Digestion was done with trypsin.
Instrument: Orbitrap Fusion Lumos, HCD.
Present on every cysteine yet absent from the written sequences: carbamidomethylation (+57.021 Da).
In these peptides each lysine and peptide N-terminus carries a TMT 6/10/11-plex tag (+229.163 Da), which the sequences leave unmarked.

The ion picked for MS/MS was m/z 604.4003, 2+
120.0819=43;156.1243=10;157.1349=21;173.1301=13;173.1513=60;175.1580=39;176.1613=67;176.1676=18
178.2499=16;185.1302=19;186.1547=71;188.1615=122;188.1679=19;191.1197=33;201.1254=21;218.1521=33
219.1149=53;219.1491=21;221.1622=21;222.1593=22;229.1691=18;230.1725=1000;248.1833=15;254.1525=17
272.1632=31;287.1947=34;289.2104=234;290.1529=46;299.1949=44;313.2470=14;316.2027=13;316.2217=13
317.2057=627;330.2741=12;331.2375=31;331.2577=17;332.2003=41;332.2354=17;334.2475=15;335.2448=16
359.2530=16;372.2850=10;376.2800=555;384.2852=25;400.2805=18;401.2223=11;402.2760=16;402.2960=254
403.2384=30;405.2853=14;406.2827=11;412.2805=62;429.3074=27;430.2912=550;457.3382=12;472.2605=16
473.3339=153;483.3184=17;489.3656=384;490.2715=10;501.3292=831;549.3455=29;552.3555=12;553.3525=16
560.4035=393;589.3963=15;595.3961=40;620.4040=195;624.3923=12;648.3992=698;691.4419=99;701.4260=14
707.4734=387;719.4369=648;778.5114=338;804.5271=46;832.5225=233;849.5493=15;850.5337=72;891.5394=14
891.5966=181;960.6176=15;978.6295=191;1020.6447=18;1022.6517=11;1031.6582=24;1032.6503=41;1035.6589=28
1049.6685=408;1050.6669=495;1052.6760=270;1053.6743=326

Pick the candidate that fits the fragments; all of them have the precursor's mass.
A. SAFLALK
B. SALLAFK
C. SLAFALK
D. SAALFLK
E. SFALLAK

The answer is SLAFALK, option C. Matched b and y ions: 8 for A, 6 for B, 12 for C, 6 for D and 6 for E.

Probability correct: 0.99
Assignments:
120.0819 immonium F
157.1349 int(LA-CO)
185.1302 int(LA)
191.1197 int(AF-CO)
219.1149 int(AF)
230.1725 tag ion
289.2104 a1
290.1529 int(AFA)
317.2057 b1
332.2003 int(LAF)
359.2530 y1-NH3
376.2800 y1
402.2960 a2
403.2384 int(LAFA)
412.2805 b2-H2O
430.2912 b2
473.3339 a3
483.3184 b3-H2O
489.3656 y2
501.3292 b3
560.4035 y3
595.3961 p-H2O^2+
620.4040 a4
648.3992 b4
691.4419 a5
701.4260 b5-H2O
707.4734 y4
719.4369 b5
778.5114 y5
804.5271 a6
832.5225 b6
891.5966 y6